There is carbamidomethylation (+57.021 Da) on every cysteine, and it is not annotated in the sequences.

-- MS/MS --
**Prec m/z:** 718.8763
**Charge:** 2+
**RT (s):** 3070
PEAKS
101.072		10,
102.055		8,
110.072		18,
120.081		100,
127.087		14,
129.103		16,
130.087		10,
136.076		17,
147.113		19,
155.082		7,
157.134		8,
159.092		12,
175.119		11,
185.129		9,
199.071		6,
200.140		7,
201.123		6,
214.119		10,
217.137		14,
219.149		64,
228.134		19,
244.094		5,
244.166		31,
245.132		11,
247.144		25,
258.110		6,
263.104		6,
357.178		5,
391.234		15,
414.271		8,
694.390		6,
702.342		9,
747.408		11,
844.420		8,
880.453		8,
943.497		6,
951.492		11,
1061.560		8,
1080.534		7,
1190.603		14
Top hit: FVESNIEQVFPK (very high)
Modifications: none; Calculated mass: 1435.7347 Da; Precursor mass error: +2.3 ppm; Intensity explained: 63%; Cleavages seen: 6 of 11; Observed mass: 1435.738 Da; Residues whose order the peaks leave open: F1-V2, S4-I6, E7-V9
Assigned peaks: Q immonium (101.07) | E immonium (102.06) | F immonium (120.08) | y1-H2O+ (129.10) | y1-NH3+ (130.09) | y1+ (147.11) | internal-NI-CO (200.14) | a2+ (219.15) | internal-NI (228.13) | y2+ (244.17) | b2+ (247.14) | internal-EQ (258.11) | internal-NIE (357.18) | y3+ (391.23) | y6+ (747.41) | y9+ (1061.56) | y10+ (1190.60)

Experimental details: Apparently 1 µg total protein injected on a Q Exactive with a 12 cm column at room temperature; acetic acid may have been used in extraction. Protease for the digest: trypsin. For these spectra the fragmentation method was HCD.